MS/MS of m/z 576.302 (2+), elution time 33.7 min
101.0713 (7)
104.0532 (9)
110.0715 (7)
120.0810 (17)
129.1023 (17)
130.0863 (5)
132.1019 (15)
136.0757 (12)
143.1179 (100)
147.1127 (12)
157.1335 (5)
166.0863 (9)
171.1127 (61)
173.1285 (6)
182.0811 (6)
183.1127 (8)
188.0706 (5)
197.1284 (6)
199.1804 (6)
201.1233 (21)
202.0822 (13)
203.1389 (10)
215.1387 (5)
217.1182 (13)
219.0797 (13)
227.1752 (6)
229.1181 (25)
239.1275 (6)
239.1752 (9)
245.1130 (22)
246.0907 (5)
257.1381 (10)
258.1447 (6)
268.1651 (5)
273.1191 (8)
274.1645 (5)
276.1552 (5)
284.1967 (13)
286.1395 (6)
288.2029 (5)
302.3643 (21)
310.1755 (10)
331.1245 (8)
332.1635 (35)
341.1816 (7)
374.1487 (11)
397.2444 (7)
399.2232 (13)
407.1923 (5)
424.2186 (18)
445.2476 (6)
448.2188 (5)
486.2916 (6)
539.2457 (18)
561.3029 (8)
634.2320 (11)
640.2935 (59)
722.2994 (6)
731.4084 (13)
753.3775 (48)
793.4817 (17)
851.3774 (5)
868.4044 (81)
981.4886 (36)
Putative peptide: GLLDITDNYK (confidence 99%)
PTMs: none; Elemental formula: C51H82N12O18; Bonds covered: 8 of 9; Measured neutral mass: 1150.589 Da; Residues the ladder does not order: G1-L2
Marked peaks:
| m/z | ion |
|---|---|
| 129.10 | y1-H2O |
| 130.09 | y1-NH3 |
| 136.08 | imm Y |
| 143.12 | a2 |
| 147.11 | y1 |
| 171.11 | b2 |
| 197.13 | int(IT-H2O) |
| 199.18 | int(LL-CO) |
| 201.12 | int(LD-CO) |
| 215.14 | int(IT) |
| 227.18 | int(LL) |
| 229.12 | int(LD) |
| 284.20 | b3 |
| 310.18 | y2 |
| 331.12 | int(TDN) |
| 399.22 | b4 |
| 407.19 | y3-NH3 |
| 424.22 | y3 |
| 539.25 | y4 |
| 640.29 | y5 |
| 753.38 | y6 |
| 851.38 | y7-NH3 |
| 868.40 | y7 |
| 981.49 | y8 |

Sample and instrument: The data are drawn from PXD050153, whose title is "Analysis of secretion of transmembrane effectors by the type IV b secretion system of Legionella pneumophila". Material from Legionella pneumophila was analysed. enzyme=trypsin. Setup: Q Exactive, HCD.